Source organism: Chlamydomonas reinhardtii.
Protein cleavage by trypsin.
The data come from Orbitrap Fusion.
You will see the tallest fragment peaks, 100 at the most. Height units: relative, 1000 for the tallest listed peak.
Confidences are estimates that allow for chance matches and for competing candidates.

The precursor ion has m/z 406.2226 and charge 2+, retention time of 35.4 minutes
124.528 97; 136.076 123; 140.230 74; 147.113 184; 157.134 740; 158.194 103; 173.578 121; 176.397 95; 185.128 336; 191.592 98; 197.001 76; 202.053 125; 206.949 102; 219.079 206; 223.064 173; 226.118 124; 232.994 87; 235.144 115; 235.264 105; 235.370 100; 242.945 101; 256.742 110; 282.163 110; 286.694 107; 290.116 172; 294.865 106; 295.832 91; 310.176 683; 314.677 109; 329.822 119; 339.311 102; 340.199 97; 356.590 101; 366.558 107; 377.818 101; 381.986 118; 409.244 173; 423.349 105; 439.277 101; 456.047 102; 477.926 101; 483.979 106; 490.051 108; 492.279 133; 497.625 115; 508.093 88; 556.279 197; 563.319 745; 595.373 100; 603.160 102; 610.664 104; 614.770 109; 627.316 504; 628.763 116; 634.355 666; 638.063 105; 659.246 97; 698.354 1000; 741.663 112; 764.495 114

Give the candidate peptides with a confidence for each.
LAAM[Oxidation]VYK
Estimated confidence: almost certain, 99%

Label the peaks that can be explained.
y1 +K	147.113
y2 +Y	310.176
y3 +V	409.244
y4 +M[Oxidation]	556.279
y5 +A	627.316
y6 +A	698.354
b2 +LA	185.128
y4-CH4SO	492.279
y5-CH4SO	563.319
y6-CH4SO	634.355
a2	157.134
AAM[Oxidation] internal	290.116
immonium Y	136.076

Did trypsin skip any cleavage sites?
None present.

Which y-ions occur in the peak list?
y1, y2, y3, y4, y5 and y6.

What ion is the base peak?
Peak at m/z 698.354, assigned y6: the last 6 residues (AAMVYK), charge 1+.